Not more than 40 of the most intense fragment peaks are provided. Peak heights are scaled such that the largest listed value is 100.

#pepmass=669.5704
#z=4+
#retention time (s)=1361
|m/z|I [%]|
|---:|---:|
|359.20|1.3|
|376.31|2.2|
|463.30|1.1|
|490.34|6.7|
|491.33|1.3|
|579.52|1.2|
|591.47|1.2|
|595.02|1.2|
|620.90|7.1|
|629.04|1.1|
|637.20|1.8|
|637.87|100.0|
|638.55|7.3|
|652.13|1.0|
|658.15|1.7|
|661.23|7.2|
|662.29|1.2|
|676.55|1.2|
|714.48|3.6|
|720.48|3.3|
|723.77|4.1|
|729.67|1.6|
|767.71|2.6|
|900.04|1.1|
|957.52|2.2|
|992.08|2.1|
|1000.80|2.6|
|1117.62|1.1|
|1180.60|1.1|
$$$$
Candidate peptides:
#1 [TMT6plex]-ESHWEENRNENSGNSWNK[TMT6plex] | 0.90
PTMs: a TMT 6/10/11-plex tag on the N-terminus and a TMT 6/10/11-plex tag on K18
Protein match: Protein SCAF11 (SCAF11, Q99590)
Organism: Homo sapiens
Peak annotations:
376.31  y(1)
490.34  y(2)
638.55  b(14)(3+)
1000.80  b(15)(2+)
491.33  y(2) iso1

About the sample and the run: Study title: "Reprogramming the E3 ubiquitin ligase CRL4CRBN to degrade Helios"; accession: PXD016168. Sample: Homo sapiens. Experimental condition: run type: fraction series; strain: Jurkat; material: cells; health: T-cell acute lymphoblastic leukemia cell line; time: 4 hours; tmt channels: vehicle (DMSO) x3, ALV1 1 µM, ALV2 1 µM; fraction: 22. Enzymatic digestion was performed using trypsin. Spectra were acquired by CID fragmentation; the instrument was Orbitrap Fusion Lumos. MS2 resolution: low (0.5 m/z tolerance).